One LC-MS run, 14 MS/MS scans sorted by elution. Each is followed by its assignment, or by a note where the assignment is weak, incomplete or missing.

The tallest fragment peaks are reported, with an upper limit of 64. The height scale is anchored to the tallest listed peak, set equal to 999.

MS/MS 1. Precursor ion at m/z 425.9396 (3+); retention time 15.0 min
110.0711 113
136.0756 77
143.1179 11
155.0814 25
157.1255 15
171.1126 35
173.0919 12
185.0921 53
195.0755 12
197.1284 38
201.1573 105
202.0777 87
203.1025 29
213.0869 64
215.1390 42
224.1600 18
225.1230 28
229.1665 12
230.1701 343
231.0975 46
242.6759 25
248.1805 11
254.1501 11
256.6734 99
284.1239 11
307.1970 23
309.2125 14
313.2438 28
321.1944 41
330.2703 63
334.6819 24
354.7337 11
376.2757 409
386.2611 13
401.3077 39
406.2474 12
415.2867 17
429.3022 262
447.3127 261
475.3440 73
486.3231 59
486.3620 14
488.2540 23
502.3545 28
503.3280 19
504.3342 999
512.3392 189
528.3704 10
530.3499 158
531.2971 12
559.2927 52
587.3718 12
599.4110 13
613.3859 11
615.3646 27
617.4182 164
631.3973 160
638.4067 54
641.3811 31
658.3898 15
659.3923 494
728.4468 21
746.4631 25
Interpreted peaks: 376.2757 -> y1; 447.3127 -> y2; 224.1600 -> y2(2+); 504.3342 -> y3; 617.4182 -> y4; 309.2125 -> y4(2+); 746.4631 -> y5; 429.3022 -> b2; 530.3499 -> b3; 659.3923 -> b4; 486.3231 -> y3-H2O; 599.4110 -> y4-H2O; 728.4468 -> y5-H2O; 512.3392 -> b3-H2O; 256.6734 -> b3-H2O(2+); 641.3811 -> b4-H2O; 321.1944 -> b4-H2O(2+); 406.2474 -> b6-H2O(2+); 330.2703 -> a1; 401.3077 -> a2; 502.3545 -> a3; 631.3973 -> a4; 638.4067 -> p(2+); 143.1179 -> LG-CO internal; 155.0814 -> AT-H2O internal; 171.1126 -> LG internal; 173.0919 -> AT internal; 203.1025 -> TE-CO internal; 213.0869 -> TE-H2O internal; 231.0975 -> TE internal; 230.1701 -> cleaved tag
First choice: K[TMT6plex]ATELGAK[TMT6plex]
Reliability: fairly high
Modifications: a TMT 6/10/11-plex tag on K1 and a TMT 6/10/11-plex tag on K8
Elemental formula: C51[13C]8H104N12[15N]2O16
Calculated monoisotopic mass: 1274.7964 Da
Error: +0.5 ppm
Matched intensity: 80%
Measured neutral mass: 1274.797 Da

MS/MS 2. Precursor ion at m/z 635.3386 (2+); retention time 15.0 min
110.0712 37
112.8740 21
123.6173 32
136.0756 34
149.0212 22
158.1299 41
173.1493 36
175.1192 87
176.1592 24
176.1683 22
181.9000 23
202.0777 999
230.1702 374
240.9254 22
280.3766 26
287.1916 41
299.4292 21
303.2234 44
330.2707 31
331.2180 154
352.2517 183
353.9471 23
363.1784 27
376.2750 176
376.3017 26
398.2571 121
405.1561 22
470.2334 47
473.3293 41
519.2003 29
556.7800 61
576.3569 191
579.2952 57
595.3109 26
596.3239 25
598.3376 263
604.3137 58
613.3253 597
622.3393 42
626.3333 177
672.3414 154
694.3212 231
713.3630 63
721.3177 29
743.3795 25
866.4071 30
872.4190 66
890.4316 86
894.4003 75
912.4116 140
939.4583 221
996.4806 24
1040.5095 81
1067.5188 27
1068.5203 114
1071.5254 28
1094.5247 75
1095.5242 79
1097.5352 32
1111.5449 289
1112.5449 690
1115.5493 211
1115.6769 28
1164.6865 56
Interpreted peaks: 376.2750 -> y1; 598.3376 -> y3; 713.3630 -> y4; 939.4583 -> y6; 470.2334 -> y6(2+); 331.2180 -> b1; 672.3414 -> b4; 743.3795 -> b5; 894.4003 -> b6; 303.2234 -> a1; 866.4071 -> a6; 626.3333 -> p-H2O(2+); 230.1702 -> cleaved tag
First choice: [TMT6plex]-TPEDAEK[TMT6plex] and a sodium ion in place of a proton (+21.982 Da), position not fixed by the fragments
Reliability: fairly high
Measured neutral mass: 1268.663 Da

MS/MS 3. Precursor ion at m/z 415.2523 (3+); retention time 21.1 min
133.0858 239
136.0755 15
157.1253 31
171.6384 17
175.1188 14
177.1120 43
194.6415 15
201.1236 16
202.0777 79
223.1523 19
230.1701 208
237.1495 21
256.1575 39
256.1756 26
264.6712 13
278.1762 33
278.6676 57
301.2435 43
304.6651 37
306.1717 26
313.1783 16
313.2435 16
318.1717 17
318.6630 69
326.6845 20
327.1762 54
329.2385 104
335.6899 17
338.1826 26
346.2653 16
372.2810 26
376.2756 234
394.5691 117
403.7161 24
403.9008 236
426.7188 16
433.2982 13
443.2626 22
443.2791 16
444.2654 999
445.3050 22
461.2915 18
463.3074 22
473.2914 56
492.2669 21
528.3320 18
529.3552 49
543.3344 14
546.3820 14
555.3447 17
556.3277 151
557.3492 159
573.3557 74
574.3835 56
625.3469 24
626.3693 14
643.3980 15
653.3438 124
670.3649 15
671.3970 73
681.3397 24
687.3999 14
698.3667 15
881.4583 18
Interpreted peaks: 376.2756 -> y1; 223.1523 -> y2(2+); 573.3557 -> y3; 687.3999 -> y4; 329.2385 -> b1; 444.2654 -> b2; 557.3492 -> b3; 671.3970 -> b4; 555.3447 -> y3-H2O; 556.3277 -> y3-NH3; 278.1762 -> y3-H2O(2+); 278.6676 -> y3-NH3(2+); 335.6899 -> y4-NH3(2+); 301.2435 -> a1; 529.3552 -> a3; 643.3980 -> a4; 230.1701 -> cleaved tag
First choice: [TMT6plex]-VDINQS[Dehydrated]K[TMT6plex]
Reliability: medium
Measured neutral mass: 1242.735 Da

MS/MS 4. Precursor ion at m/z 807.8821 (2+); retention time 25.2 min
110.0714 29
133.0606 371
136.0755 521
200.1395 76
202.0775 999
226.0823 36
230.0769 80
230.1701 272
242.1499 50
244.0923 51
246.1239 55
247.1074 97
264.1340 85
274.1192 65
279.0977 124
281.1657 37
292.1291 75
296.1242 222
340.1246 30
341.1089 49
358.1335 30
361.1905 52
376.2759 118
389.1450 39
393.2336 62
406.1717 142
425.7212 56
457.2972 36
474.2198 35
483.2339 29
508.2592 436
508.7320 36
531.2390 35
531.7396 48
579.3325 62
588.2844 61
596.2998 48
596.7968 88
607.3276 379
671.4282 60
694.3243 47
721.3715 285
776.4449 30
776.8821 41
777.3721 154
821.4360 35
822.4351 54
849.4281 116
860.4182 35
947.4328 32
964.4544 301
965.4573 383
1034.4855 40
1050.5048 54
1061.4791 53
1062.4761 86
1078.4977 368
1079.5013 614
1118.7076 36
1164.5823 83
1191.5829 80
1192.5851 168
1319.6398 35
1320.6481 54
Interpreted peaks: 133.0606 -> y1; 296.1242 -> y2; 393.2336 -> b1; 508.2592 -> b2; 607.3276 -> b3; 721.3715 -> b4; 849.4281 -> b5; 964.4544 -> b6; 1078.4977 -> b7; 1191.5829 -> b8; 1319.6398 -> b9; 279.0977 -> y2-NH3; 406.1717 -> y3-H2O; 947.4328 -> b6-NH3; 1061.4791 -> b7-NH3; 579.3325 -> a3; 821.4360 -> a5; 1050.5048 -> a7; 230.0769 -> DN internal; 242.1499 -> IQ internal; 244.0923 -> QD internal; 264.1340 -> QY-CO internal; 292.1291 -> QY internal; 358.1335 -> NQD internal; 136.0755 -> Imm-Y; 230.1701 -> cleaved tag; 1320.6481 -> b9 iso1
First choice: [TMT6plex]-YDVNQDNIQYN
Reliability: high
Modifications: a TMT 6/10/11-plex tag on the N-terminus
Elemental formula: C67[13C]4H104N17[15N]O25
Calculated monoisotopic mass: 1613.7525 Da
Error: -1.7 ppm
Matched intensity: 52%
Measured neutral mass: 1613.750 Da

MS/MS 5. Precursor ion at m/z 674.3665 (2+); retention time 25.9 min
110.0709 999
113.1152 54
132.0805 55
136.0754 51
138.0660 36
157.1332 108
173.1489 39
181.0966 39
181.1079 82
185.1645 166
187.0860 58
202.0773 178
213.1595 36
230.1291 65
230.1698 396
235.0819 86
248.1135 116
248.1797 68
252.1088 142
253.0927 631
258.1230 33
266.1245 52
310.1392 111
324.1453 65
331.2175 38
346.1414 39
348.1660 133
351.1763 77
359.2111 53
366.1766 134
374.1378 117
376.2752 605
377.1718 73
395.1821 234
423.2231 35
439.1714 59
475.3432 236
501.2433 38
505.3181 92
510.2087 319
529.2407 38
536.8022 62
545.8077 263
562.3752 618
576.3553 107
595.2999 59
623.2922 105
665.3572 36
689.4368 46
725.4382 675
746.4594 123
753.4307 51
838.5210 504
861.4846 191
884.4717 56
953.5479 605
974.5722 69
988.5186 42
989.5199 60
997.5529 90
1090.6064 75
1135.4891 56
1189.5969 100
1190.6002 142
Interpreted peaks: 376.2752 -> y1; 475.3432 -> y2; 562.3752 -> y3; 725.4382 -> y4; 838.5210 -> y5; 953.5479 -> y6; 1090.6064 -> y7; 545.8077 -> y7(2+); 258.1230 -> b2; 395.1821 -> b3; 510.2087 -> b4; 623.2922 -> b5; 536.8022 -> y7-H2O(2+); 377.1718 -> b3-H2O; 230.1291 -> a2; 595.2999 -> a5; 665.3572 -> p-H2O(2+); 253.0927 -> HD internal; 324.1453 -> WH internal; 366.1766 -> HDL internal; 439.1714 -> WHD internal; 529.2407 -> HDLY internal; 110.0709 -> Imm-H; 136.0754 -> Imm-Y; 230.1698 -> cleaved tag
First choice: AWHDLYSVK[TMT6plex]
Reliability: high
Modifications: a TMT 6/10/11-plex tag on K9
Elemental formula: C61[13C]4H95N14[15N]O16
Calculated monoisotopic mass: 1346.7186 Da
Error: -0.1 ppm
Matched intensity: 69%
Measured neutral mass: 1346.718 Da

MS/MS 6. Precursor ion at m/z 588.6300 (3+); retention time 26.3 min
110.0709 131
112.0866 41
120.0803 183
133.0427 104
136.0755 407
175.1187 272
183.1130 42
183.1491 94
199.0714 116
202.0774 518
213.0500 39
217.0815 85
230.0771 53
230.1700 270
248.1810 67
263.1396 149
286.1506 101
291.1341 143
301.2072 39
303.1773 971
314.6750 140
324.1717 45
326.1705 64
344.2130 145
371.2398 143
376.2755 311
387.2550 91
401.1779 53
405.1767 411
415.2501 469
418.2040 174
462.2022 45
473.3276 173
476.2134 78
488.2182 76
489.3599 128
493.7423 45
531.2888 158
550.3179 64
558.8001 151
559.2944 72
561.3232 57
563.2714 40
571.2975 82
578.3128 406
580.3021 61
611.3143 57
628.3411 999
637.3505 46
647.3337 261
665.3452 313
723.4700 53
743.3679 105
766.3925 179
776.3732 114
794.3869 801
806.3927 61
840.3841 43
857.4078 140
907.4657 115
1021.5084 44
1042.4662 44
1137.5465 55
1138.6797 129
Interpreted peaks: 175.1187 -> y1; 303.1773 -> y2; 418.2040 -> y3; 531.2888 -> y4; 628.3411 -> y5; 314.6750 -> y5(2+); 743.3679 -> y6; 857.4078 -> y7; 344.2130 -> b1; 415.2501 -> b2; 578.3128 -> b3; 665.3452 -> b4; 794.3869 -> b5; 907.4657 -> b6; 1021.5084 -> b7; 286.1506 -> y2-NH3; 401.1779 -> y3-NH3; 611.3143 -> y5-NH3; 840.3841 -> y7-NH3; 647.3337 -> b4-H2O; 776.3732 -> b5-H2O; 387.2550 -> a2; 550.3179 -> a3; 637.3505 -> a4; 766.3925 -> a5; 199.0714 -> SE-H2O internal; 217.0815 -> SE internal; 230.0771 -> ND internal; 326.1705 -> DPI internal; 112.0866 -> Imm-R-NH3; 136.0755 -> Imm-Y; 230.1700 -> cleaved tag
First choice: [TMT6plex]-NAYSELNDPIDQR
Reliability: high
Modifications: a TMT 6/10/11-plex tag on the N-terminus
Elemental formula: C72[13C]4H119N20[15N]O27
Calculated monoisotopic mass: 1762.8689 Da
Error: -0.4 ppm
Matched intensity: 66%
Measured neutral mass: 1762.868 Da

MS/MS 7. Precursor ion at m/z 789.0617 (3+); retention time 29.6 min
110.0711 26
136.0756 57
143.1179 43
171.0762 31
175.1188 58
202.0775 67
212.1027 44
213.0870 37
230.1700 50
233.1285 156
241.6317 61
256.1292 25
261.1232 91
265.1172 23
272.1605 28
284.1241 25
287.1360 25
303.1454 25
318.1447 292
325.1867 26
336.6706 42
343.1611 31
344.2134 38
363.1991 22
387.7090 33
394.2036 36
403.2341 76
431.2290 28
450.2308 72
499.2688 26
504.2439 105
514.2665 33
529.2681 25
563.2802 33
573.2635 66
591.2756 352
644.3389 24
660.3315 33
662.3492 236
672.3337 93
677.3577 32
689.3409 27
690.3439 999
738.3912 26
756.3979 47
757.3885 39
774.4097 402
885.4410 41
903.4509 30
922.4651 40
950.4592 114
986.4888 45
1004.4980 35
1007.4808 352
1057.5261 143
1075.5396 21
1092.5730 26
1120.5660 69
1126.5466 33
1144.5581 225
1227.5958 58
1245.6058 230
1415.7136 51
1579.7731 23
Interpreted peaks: none
First choice: no peptide assigned
Measured neutral mass: 2364.163 Da

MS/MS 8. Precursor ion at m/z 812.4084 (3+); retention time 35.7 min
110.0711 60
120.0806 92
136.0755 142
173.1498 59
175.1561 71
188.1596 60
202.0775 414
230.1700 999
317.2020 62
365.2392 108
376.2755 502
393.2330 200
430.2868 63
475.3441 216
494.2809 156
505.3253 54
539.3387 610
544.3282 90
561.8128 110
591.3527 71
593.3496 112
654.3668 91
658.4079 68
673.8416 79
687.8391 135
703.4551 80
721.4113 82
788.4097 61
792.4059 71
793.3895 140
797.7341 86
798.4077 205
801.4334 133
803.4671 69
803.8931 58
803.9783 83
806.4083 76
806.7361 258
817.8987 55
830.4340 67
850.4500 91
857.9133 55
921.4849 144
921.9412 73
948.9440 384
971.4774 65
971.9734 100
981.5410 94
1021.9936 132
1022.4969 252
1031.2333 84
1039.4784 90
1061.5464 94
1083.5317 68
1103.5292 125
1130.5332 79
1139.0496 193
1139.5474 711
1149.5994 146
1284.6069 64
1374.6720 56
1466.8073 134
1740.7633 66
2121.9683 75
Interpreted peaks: none
First choice: no reliable match
Measured neutral mass: 2434.203 Da

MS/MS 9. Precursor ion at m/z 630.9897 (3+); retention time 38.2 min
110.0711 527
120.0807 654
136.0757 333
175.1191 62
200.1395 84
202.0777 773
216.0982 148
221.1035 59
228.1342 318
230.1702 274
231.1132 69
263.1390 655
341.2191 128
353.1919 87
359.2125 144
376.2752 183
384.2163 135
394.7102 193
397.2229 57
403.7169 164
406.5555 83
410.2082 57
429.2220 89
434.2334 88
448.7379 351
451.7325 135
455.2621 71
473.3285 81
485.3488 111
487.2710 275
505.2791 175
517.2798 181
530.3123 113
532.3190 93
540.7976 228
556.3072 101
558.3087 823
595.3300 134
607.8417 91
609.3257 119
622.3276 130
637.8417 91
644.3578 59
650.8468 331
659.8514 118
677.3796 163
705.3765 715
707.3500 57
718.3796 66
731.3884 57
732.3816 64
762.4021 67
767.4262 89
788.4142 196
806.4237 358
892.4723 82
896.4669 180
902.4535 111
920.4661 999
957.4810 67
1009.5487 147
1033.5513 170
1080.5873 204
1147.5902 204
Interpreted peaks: 263.1390 -> y2; 410.2082 -> y3; 767.4262 -> b5; 384.2163 -> b5(2+); 896.4669 -> b6; 448.7379 -> b6(2+); 1009.5487 -> b7; 505.2791 -> b7(2+); 1080.5873 -> b8; 540.7976 -> b8(2+); 609.3257 -> b9(2+); 659.8514 -> b10(2+); 650.8468 -> b10-H2O(2+); 732.3816 -> b11-H2O(2+); 110.0711 -> Imm-H; 120.0807 -> Imm-F; 136.0757 -> Imm-Y; 230.1702 -> cleaved tag
First choice: [TMT6plex]-LTADHEIAHTYFPF
Reliability: high
Modifications: a TMT 6/10/11-plex tag on the N-terminus
Elemental formula: C87[13C]4H128N19[15N]O24
Calculated monoisotopic mass: 1889.9515 Da
Error: -2.2 ppm
Matched intensity: 35%
Measured neutral mass: 1889.947 Da

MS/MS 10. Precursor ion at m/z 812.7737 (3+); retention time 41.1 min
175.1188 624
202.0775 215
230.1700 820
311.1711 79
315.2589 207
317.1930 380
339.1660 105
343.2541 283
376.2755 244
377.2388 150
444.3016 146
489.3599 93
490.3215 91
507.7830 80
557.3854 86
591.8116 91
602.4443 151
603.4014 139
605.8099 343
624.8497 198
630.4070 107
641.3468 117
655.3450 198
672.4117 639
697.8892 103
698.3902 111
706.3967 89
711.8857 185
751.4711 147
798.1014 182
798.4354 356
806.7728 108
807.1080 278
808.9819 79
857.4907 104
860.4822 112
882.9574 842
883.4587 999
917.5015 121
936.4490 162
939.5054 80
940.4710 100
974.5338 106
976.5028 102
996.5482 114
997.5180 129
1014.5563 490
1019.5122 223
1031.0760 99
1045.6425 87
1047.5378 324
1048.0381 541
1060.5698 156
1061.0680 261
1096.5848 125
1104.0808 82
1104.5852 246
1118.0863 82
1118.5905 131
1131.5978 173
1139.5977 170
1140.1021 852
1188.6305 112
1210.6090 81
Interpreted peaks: 175.1188 -> y1; 317.1930 -> y3; 860.4822 -> y8; 917.5015 -> y9; 1014.5563 -> y10; 507.7830 -> y10(2+); 882.9574 -> y17(2+); 940.4710 -> y18(2+); 1047.5378 -> y20(2+); 343.2541 -> b1; 444.3016 -> b2; 557.3854 -> b3; 672.4117 -> b4; 857.4907 -> b6; 1210.6090 -> b9; 996.5482 -> y10-H2O; 315.2589 -> a1; 806.7728 -> p-H2O(3+); 807.1080 -> p-NH3(3+); 230.1700 -> cleaved tag; 883.4587 -> y17(2+) iso1; 1048.0381 -> y20(2+) iso1
First choice: [TMT6plex]-ITIDGQTTEVLPGTSILEAAR, carrying a sodium ion in place of a proton (+21.982 Da) at an undetermined site
Reliability: fairly high
Measured neutral mass: 2435.299 Da

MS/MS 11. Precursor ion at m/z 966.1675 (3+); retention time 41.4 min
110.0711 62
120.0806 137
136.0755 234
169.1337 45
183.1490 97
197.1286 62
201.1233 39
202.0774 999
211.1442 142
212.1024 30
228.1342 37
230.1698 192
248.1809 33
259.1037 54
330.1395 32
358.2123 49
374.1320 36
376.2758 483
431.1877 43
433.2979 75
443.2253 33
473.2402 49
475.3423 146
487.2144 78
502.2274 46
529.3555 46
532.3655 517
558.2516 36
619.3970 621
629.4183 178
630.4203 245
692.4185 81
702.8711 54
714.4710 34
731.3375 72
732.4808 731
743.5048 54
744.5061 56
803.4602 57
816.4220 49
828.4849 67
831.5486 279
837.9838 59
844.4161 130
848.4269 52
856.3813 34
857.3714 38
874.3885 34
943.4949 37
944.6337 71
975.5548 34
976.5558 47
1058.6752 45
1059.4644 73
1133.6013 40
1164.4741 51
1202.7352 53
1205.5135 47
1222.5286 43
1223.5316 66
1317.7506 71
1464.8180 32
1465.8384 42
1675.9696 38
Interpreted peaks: 376.2758 -> y1; 475.3423 -> y2; 532.3655 -> y3; 619.3970 -> y4; 732.4808 -> y5; 831.5486 -> y6; 944.6337 -> y7; 1058.6752 -> y8; 1202.7352 -> y10; 1317.7506 -> y11; 1464.8180 -> y12; 837.9838 -> y14(2+); 259.1037 -> b3; 330.1395 -> b4; 431.1877 -> b5; 502.2274 -> b6; 874.3885 -> b10; 1059.4644 -> b12; 1222.5286 -> b13; 714.4710 -> y5-H2O; 856.3813 -> b10-H2O; 857.3714 -> b10-NH3; 1205.5135 -> b13-NH3; 183.1490 -> PL-CO internal; 201.1233 -> LS internal; 211.1442 -> PL internal; 228.1342 -> NL internal; 358.2123 -> PLF internal; 374.1320 -> DGSN internal; 473.2402 -> PLFD internal; 120.0806 -> Imm-F; 136.0755 -> Imm-Y; 230.1698 -> cleaved tag
First choice: NSGATADTGVNAYPLFDGSNLVLSGVK[TMT6plex]
Reliability: high
Modifications: a TMT 6/10/11-plex tag on K27
Elemental formula: C124[13C]4H203N32[15N]O43
Calculated monoisotopic mass: 2895.4817 Da
Error: -0.4 ppm
Matched intensity: 61%
Measured neutral mass: 2895.481 Da

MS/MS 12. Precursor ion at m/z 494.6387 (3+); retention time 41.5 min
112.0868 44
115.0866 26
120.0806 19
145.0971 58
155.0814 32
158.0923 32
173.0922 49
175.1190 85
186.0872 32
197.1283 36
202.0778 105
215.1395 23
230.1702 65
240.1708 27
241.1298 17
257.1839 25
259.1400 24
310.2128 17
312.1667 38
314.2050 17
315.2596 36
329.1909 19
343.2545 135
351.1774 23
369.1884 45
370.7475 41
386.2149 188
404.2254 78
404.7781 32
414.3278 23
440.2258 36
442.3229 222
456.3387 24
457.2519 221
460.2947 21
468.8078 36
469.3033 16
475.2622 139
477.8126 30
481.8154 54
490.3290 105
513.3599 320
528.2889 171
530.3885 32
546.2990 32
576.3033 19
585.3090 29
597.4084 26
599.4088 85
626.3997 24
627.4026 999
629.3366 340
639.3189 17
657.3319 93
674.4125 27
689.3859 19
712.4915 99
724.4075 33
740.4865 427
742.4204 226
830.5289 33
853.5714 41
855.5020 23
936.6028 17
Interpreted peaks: 175.1190 -> y1; 329.1909 -> y3; 386.2149 -> y4; 457.2519 -> y5; 528.2889 -> y6; 629.3366 -> y7; 742.4204 -> y8; 855.5020 -> y9; 343.2545 -> b1; 442.3229 -> b2; 513.3599 -> b3; 627.4026 -> b4; 740.4865 -> b5; 853.5714 -> b6; 158.0923 -> y1-NH3; 241.1298 -> y2-NH3; 312.1667 -> y3-NH3; 369.1884 -> y4-NH3; 440.2258 -> y5-NH3; 724.4075 -> y8-H2O; 936.6028 -> b7-H2O; 315.2596 -> a1; 414.3278 -> a2; 599.4088 -> a4; 712.4915 -> a5; 145.0971 -> TA-CO internal; 155.0814 -> AT[Dehydrated] internal; 173.0922 -> TA internal; 186.0872 -> AN internal; 197.1283 -> LT-H2O internal; 215.1395 -> LT internal; 112.0868 -> Imm-R-NH3; 230.1702 -> cleaved tag
First choice: [TMT6plex]-LVANLLTAAGAT[Dehydrated]R
Reliability: fairly high
Modifications: a TMT 6/10/11-plex tag on the N-terminus and dehydration on T12
Elemental formula: C63[13C]4H117N18[15N]O18
Calculated monoisotopic mass: 1480.8929 Da
Error: +1.0 ppm
Matched intensity: 78%
Measured neutral mass: 1480.894 Da

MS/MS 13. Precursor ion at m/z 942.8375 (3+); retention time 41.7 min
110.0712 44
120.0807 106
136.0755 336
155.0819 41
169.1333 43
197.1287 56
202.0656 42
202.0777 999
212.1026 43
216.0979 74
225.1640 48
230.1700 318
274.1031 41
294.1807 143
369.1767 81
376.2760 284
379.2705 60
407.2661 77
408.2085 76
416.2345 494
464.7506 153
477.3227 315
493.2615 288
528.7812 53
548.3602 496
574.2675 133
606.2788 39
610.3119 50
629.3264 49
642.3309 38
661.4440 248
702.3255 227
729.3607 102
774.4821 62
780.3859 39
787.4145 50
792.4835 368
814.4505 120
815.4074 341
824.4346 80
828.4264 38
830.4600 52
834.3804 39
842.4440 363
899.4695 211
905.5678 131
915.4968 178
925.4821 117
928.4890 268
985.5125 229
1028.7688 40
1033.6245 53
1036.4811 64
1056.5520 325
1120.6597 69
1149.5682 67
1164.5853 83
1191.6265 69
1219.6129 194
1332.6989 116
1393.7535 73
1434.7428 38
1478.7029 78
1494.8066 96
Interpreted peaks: 376.2760 -> y1; 477.3227 -> y2; 548.3602 -> y3; 661.4440 -> y4; 792.4835 -> y5; 905.5678 -> y6; 1033.6245 -> y7; 1120.6597 -> y8; 1393.7535 -> y11; 1494.8066 -> y12; 574.2675 -> b3; 702.3255 -> b4; 815.4074 -> b5; 928.4890 -> b6; 985.5125 -> b7; 1056.5520 -> b8; 1219.6129 -> b9; 1332.6989 -> b10; 787.4145 -> a5; 1191.6265 -> a9; 216.0979 -> SQ internal; 274.1031 -> TN[Deamidated]G internal; 136.0755 -> Imm-Y; 230.1700 -> cleaved tag
First choice: [TMT6plex]-DNDQLLGAYLTN[Deamidated]GTSQIMIATK[TMT6plex]
Reliability: fairly high
Modifications: a TMT 6/10/11-plex tag on the N-terminus, deamidation on N12 and a TMT 6/10/11-plex tag on K22
Elemental formula: C117[13C]8H206N28[15N]2O41S
Calculated monoisotopic mass: 2825.4887 Da
Error: +0.7 ppm
Matched intensity: 50%
Measured neutral mass: 2825.491 Da

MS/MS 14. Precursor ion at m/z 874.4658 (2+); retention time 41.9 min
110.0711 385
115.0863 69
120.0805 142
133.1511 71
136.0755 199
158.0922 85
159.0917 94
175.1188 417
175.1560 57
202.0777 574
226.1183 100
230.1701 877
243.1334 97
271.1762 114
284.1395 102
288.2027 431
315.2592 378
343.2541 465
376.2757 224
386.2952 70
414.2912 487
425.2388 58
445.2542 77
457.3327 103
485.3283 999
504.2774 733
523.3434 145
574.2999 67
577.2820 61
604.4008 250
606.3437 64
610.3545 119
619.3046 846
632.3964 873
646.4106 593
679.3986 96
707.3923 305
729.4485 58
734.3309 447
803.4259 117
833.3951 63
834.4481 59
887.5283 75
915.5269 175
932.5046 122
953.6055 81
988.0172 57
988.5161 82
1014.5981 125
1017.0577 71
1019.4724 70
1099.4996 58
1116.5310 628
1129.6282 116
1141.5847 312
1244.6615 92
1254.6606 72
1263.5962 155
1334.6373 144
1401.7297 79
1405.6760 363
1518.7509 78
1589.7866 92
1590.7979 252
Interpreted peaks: 175.1188 -> y1; 288.2027 -> y2; 504.2774 -> y4; 619.3046 -> y5; 734.3309 -> y6; 833.3951 -> y7; 1019.4724 -> y8; 1116.5310 -> y9; 1263.5962 -> y10; 1334.6373 -> y11; 1405.6760 -> y12; 343.2541 -> b1; 414.2912 -> b2; 485.3283 -> b3; 632.3964 -> b4; 729.4485 -> b5; 915.5269 -> b6; 1014.5981 -> b7; 1129.6282 -> b8; 1244.6615 -> b9; 158.0922 -> y1-NH3; 271.1762 -> y2-NH3; 1099.4996 -> y9-NH3; 315.2592 -> a1; 386.2952 -> a2; 457.3327 -> a3; 604.4008 -> a4; 887.5283 -> a6; 243.1334 -> EL internal; 284.1395 -> PW internal; 120.0805 -> Imm-F; 159.0917 -> Imm-W; 230.1701 -> cleaved tag
First choice: [TMT6plex]-IAAFPWVN[Deamidated]DSELR
Reliability: high
Modifications: a TMT 6/10/11-plex tag on the N-terminus and deamidation on N8
Elemental formula: C78[13C]4H123N18[15N]O23
Calculated monoisotopic mass: 1746.9144 Da
Error: +1.5 ppm
Matched intensity: 68%
Measured neutral mass: 1746.917 Da

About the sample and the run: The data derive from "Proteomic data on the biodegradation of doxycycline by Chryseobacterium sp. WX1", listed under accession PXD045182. Organism: Chryseobacterium sp. P567. Sample details: strain: WX1; material: cells; time: 24 h; medium: doxycycline degradation medium. The proteins had been digested by trypsin. Instrument and fragmentation method: Orbitrap Exploris 480, HCD.